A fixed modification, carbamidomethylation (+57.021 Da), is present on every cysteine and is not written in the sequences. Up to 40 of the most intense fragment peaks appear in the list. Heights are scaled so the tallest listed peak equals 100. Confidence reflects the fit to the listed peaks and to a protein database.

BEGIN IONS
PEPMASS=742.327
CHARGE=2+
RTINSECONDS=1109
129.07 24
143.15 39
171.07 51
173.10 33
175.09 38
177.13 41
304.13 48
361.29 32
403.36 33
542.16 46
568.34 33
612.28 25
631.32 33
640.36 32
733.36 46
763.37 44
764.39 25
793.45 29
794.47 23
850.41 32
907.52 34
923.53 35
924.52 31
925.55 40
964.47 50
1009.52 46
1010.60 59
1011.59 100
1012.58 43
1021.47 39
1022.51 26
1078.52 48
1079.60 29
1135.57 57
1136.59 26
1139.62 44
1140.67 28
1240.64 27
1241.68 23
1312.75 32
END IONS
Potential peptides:
#1 GFGSGGGGGSSSADVER [99%]
Molecular formula: C58H90N20O26
Calculated monoisotopic mass: 1482.6335 Da
Intensity explained: 45%
Bond coverage: 11 of 16
Protein: Uncharacterized protein (Nmar_1501, A9A4U3)
Stretches of unproven order: G1-F2, G3-S4, S11-D14
Marked peaks: 175.09 (y1) | 177.13 (a2) | 304.13 (y2) | 403.36 (y3) | 568.34 (y13++) | 640.36 (y15++) | 733.36 (precursor-H2O++) | 763.37 (y7) | 764.39 (y7 M+1) | 850.41 (y8) | 907.52 (y9) | 964.47 (y10) | 1021.47 (y11) | 1022.51 (y11 M+1) | 1078.52 (y12) | 1079.60 (y12 M+1) | 1135.57 (y13) | 1136.59 (y13 M+1)

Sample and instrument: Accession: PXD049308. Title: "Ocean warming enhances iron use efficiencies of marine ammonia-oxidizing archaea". The sample was prepared from Nitrosopumilus maritimus SCM1. Recorded for this sample: strain: SCM1; material: whole cells; medium: trace metal clean medium with 1 mM ammonia. Proteins were cut into peptides with trypsin. The instrument used was Orbitrap Fusion. MS2 resolution: low (0.5 m/z tolerance).